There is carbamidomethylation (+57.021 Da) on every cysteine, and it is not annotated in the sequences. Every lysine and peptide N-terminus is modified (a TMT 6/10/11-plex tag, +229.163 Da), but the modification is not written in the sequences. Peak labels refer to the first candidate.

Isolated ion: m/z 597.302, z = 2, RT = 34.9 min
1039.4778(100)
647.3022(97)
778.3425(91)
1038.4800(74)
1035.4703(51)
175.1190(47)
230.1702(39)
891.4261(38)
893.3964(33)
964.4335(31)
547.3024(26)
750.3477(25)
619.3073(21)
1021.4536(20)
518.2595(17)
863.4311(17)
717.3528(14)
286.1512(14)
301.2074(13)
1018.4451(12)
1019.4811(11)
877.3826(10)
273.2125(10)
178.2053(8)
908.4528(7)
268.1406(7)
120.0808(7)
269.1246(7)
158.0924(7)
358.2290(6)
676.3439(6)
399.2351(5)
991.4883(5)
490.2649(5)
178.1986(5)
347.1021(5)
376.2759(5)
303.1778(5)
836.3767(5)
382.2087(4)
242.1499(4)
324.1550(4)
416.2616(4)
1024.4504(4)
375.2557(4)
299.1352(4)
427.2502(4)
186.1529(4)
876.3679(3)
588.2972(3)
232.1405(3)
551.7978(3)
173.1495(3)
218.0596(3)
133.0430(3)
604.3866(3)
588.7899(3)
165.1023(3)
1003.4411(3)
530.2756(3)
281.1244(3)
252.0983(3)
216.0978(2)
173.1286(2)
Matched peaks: 175.1190 y1 +R, 303.1778 y2 +Q, 416.2616 y3 +L, 547.3024 y4 +M, 676.3439 y5 +E, 836.3767 y6 +C, 893.3964 y7 +G, 301.2074 b1 +A, 358.2290 b2 +G, 518.2595 b3 +C, 647.3022 b4 +E, 778.3425 b5 +M, 891.4261 b6 +L, 1019.4811 b7 +Q, 158.0924 y1-NH3, 286.1512 y2-NH3, 399.2351 y3-NH3, 530.2756 y4-NH3, 876.3679 y7-NH3, 273.2125 a1, 490.2649 a3, 619.3073 a4, 750.3477 a5, 863.4311 a6, 991.4883 a7, 588.2972 p-H2O++, 588.7899 p-NH3++, 218.0596 int GC, 242.1499 int LQ, 347.1021 int GCE, 133.0430 C(cam) immonium, 230.1702 cleaved tag
Peptide: AGCEMLQR
Chance of being right: 99%
Close rivals: n/a
Formula: C45[13C]4H85N14[15N]O15S2
Monoisotopic mass: 1192.5896 Da
Matched intensity: 58%
Bonds covered: 7 of 7
Measured neutral mass: 1192.589 Da
Residues the ladder does not order: none

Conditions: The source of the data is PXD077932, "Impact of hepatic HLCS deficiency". The sample originates from Mus musculus. Sample details: run type: fraction series; material: liver; genotype: Hlcs floxed; time: 24 h fasted; tmt mix: eGFP-injected control and iCre-injected Hlcs liver knockout; fraction: 20. Enzyme: trypsin. Fragmentation was carried out by HCD, with Orbitrap Fusion Lumos as the instrument.